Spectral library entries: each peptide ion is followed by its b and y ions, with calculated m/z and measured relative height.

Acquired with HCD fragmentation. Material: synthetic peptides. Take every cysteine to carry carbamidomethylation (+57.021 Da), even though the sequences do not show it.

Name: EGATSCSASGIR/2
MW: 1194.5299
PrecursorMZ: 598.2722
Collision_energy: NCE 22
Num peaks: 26
175.1190 37 y_1
187.0713 10 b_2
258.1085 24 b_3
288.2030 6 y_2
345.2245 31 y_3
359.1561 22 b_4
375.6818 3 y_7^2
419.1978 12 y_8^2
432.2565 49 y_4
446.1881 7 b_5
469.7216 41 y_9^2
503.2936 31 y_5
505.2402 22 y_10^2
533.7509 6 y_11^2
590.3256 68 y_6
606.2188 6 b_6
693.2509 3 b_7
750.3563 91 y_7
764.2880 5 b_8
837.3883 100 y_8
851.3199 4 b_9
908.3414 2 b_10
938.4360 44 y_9
1009.4731 6 y_10
1021.4255 6 b_11
1066.4946 2 y_11

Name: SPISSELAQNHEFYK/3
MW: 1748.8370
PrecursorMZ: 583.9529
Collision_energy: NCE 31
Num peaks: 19
147.1128 22 y_1
185.0921 21 b_2
298.1761 7 b_3
310.1761 5 y_2
385.2082 5 b_4
457.2445 100 y_3
518.7460 5 y_8^2
575.2880 11 y_9^2
586.2871 3 y_4
647.3071 4 b_12^2
683.3253 16 y_11^2
714.3668 3 b_7
723.3461 3 y_5
726.8413 44 y_12^2
783.3834 21 y_13^2
837.3890 6 y_6
965.4476 5 y_7
1036.4846 8 y_8
1149.5687 4 y_9

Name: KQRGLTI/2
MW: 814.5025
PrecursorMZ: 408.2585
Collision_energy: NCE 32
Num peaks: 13
132.1019 55 y_1
233.1496 65 y_2
235.6453 2 b_4^2
257.1608 2 b_2
292.1874 27 b_5^2
342.7112 66 b_6^2
346.2336 1 y_3
413.2619 7 b_3
470.2834 8 b_4
559.3562 26 y_5
583.3674 39 b_5
684.4152 15 b_6
687.4148 100 y_6

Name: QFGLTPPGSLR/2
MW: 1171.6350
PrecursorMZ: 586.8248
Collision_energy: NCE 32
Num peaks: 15
175.1190 5 y_1
265.1583 2 y_5^2
276.1343 10 b_2
313.6847 19 y_6^2
333.1557 9 b_3
364.2085 1 y_7^2
432.2565 3 y_4
446.2398 1 b_4
529.3093 14 y_5
547.2875 1 b_5
626.3621 100 y_6
727.4097 39 y_7
840.4938 6 y_8
897.5153 47 y_9
1044.5836 5 y_10

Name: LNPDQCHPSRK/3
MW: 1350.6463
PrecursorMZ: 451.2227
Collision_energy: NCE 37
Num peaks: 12
147.1128 10 y_1
228.1343 28 b_2
244.1530 8 y_4^2
312.6824 8 y_5^2
392.6978 7 y_6^2
487.2987 100 y_4
514.2405 32 y_8^2
562.7669 24 y_9^2
624.3576 37 y_5
784.3882 23 y_6
912.4468 20 y_7
1027.4738 18 y_8

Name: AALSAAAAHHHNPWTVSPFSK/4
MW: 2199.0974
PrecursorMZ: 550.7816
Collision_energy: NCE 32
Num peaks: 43
143.0815 97 b_2
147.1128 15 y_1
234.1448 32 y_2
239.6366 5 y_4^2
256.1656 13 b_3
343.1976 12 b_4
381.2133 9 y_3
414.2347 4 b_5
478.2660 77 y_4
485.2718 4 b_6
519.7650 2 b_11^2
524.7767 51 y_9^2
548.9392 1 y_14^3
556.3090 2 b_7
565.2980 64 y_5
572.6182 4 y_15^3
576.7865 38 b_12^2
581.7982 7 y_10^2
596.2972 9 y_16^3
619.9763 24 y_17^3
625.3129 10 b_13^2
648.9870 70 y_18^3
650.3276 12 y_11^2
664.3665 43 y_6
686.6816 39 y_19^3
710.3607 10 y_20^3
718.3525 3 b_14^2
718.8571 18 y_12^2
765.4141 100 y_7
768.8763 2 b_15^2
787.3866 15 y_13^2
822.9052 18 y_14^2
858.4237 22 y_15^2
893.9423 33 y_16^2
901.4639 3 b_10
929.4608 22 y_17^2
951.4935 18 y_8
972.9768 30 y_18^2
1048.5463 60 y_9
1152.5657 3 b_12
1162.5891 9 y_10
1299.6481 8 y_11
1436.7069 3 y_12

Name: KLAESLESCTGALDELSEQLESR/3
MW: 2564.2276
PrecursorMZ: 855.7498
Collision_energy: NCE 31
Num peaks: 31
175.1190 12 y_1
242.1863 3 b_2
262.1510 33 y_2
313.2234 5 b_3
391.1936 26 y_3
442.2660 7 b_4
504.2776 19 y_4
529.2980 5 b_5
588.7819 6 b_11^2
624.3005 7 b_12^2
632.3362 27 y_5
642.3821 10 b_6
680.8425 3 b_13^2
738.3560 6 b_14^2
761.3788 31 y_6
771.4247 17 b_7
802.8773 4 b_15^2
848.4108 100 y_7
858.4567 7 b_8
961.4949 38 y_8
1018.4874 6 b_9
1090.5375 20 y_9
1119.5350 7 b_10
1176.5565 8 b_11
1205.5645 34 y_10
1247.5936 19 b_12
1318.6486 11 y_11
1360.6777 6 b_13
1446.7070 4 y_13
1475.7046 3 b_14
1604.7472 5 b_15

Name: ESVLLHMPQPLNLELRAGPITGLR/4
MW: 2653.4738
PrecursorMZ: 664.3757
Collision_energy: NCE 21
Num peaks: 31
217.0819 53 b_2
316.1503 20 b_3
328.7081 1 y_6^2
405.7126 2 b_7^2
429.2344 7 b_4
470.6123 1 y_13^3
518.2682 40 b_9^2
527.3300 6 y_10^2
540.6579 48 y_15^3
542.3184 3 b_5
566.7946 15 b_10^2
591.8513 14 y_11^2
615.6950 14 y_17^3
623.3367 13 b_11^2
624.3451 4 b_16^3
648.3933 13 y_12^2
659.3752 10 y_18^3
679.3774 4 b_6
680.3581 5 b_12^2
705.0615 9 y_19^3
705.4148 63 y_13^2
736.9001 5 b_13^2
737.0769 2 b_20^3
742.7562 19 y_20^3
761.9568 8 y_14^2
780.4509 36 y_21^3
810.4832 100 y_15^2
813.4736 75 y_22^3
907.4706 3 b_8
923.0389 9 y_17^2
1035.5292 19 b_9